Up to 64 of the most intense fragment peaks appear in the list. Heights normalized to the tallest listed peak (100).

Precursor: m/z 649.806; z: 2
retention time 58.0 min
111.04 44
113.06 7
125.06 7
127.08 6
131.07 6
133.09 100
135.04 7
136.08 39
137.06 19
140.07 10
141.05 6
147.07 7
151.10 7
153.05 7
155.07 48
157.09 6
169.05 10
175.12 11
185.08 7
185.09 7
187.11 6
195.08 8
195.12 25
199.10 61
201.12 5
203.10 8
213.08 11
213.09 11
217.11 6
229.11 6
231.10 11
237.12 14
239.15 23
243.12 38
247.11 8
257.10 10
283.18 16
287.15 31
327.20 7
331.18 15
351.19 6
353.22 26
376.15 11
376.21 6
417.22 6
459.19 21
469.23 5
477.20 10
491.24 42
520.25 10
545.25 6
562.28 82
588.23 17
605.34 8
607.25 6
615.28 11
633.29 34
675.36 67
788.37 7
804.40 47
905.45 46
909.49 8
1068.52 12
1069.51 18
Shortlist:
1. ETYTEIAGMQR, very high
Calculated monoisotopic mass: 1297.5973 Da
Explained intensity: 34%
Cleavages seen: 7 of 10
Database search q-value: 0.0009
Protein: Intermembrane lipid transfer protein VPS13B (VPS13B, Q7Z7G8)
Position in protein: 522-532
Fragment ions: Y immonium = 136.08; y1 = 175.12; a2 = 203.10; b2-18 = 213.09; b2 = 231.10; b3-18 = 376.15; b4-18 = 477.20; y4 = 491.24; y5-17 = 545.25; y5 = 562.28; y6 = 675.36; y7 = 804.40; y8 = 905.45; y9 = 1068.52

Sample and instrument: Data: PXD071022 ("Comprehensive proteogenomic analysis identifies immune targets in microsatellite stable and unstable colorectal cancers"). Sample source (organism): Homo sapiens. Sample details: material: primary tumor tissue (colon); clinical group: colorectal adenocarcinoma; extract: HLA class I peptides (W6/32 immunoprecipitation). Enzyme field: none; sample not digested. The instrument in this experiment was Orbitrap Ascend.